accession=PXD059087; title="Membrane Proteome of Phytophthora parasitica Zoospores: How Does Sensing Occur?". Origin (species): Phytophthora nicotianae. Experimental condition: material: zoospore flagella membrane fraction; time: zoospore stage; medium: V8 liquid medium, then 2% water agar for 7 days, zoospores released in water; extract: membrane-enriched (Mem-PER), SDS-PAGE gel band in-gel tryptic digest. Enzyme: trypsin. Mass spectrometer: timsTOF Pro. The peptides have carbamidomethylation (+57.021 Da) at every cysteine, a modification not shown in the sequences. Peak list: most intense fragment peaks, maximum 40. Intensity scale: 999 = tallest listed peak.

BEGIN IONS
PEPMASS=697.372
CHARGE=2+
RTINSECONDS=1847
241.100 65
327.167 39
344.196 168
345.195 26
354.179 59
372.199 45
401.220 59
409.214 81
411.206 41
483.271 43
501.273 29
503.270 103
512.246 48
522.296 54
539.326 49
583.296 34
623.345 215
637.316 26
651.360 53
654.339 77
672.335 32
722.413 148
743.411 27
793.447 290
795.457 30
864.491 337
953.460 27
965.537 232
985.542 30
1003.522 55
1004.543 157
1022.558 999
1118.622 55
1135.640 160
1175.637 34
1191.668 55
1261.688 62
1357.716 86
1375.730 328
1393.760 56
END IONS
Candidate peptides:
* GGSGLGTAAVTIFDK, probability 0.99
Molecular formula: C61H100N16O21; Intensity explained: 70%; Backbone bonds with an ion: 9 of 14; Precursor neutral mass: 1392.729 Da; Order not fixed by the main ion series: G1-G4, F13-K15
Peak labels: 1022.558 (y10), 864.491 (y8), 793.447 (y7), 965.537 (y9), 623.345 (y5), 1135.640 (y11), 1004.543 (y10-H2O), 722.413 (y6), 503.270 (y10-NH3 2+), 409.214 (y3), 1261.688 (y13-H2O), 354.179 (b5-H2O), 1118.622 (y11-NH3), 522.296 (y4), 512.246 (b7-H2O), 483.271 (y9 2+), 411.206 (b6-H2O), 1175.637 (y12-NH3), 672.335 (b9), 985.542 (b12)